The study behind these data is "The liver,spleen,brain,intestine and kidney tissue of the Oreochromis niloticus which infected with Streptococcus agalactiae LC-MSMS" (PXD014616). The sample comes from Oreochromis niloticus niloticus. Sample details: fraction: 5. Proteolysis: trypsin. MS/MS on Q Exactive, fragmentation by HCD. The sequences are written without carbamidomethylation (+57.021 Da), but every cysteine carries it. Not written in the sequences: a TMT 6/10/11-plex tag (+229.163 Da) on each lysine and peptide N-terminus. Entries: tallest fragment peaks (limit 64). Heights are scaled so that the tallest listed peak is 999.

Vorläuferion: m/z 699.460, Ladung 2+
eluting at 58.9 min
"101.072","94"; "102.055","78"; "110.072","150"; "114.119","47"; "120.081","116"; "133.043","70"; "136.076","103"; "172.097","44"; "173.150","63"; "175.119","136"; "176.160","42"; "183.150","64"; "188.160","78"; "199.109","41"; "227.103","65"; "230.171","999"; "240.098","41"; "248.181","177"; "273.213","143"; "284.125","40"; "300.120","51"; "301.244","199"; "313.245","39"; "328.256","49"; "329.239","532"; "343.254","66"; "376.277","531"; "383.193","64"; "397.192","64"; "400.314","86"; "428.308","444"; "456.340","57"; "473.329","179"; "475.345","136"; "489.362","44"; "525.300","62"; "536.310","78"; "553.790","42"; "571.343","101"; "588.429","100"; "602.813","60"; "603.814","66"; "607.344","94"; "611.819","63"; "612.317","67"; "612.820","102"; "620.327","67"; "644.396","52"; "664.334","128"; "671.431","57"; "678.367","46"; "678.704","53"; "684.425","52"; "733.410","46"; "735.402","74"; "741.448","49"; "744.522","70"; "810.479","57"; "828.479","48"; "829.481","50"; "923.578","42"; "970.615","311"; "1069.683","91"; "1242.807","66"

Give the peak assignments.
  376.277 y1
  475.345 y2
  588.429 y3
  744.522 y5
  970.615 y7
  1069.683 y8
  329.239 b1
  428.308 b2
  923.578 b7
  301.244 a1
  400.314 a2
  284.125 PEG internal
  383.193 VPEG internal
  102.055 immonium E
  230.171 whole tag

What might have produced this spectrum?
1. VVPEGVLVK, probability 0.99
Further peaks fit a co-eluting peptide: VNQIGSVTESIQACK (3+), giving y2 536.310, b3 571.343, y3 607.344, b4 684.425, y4 735.402, b5 741.448, b6 828.479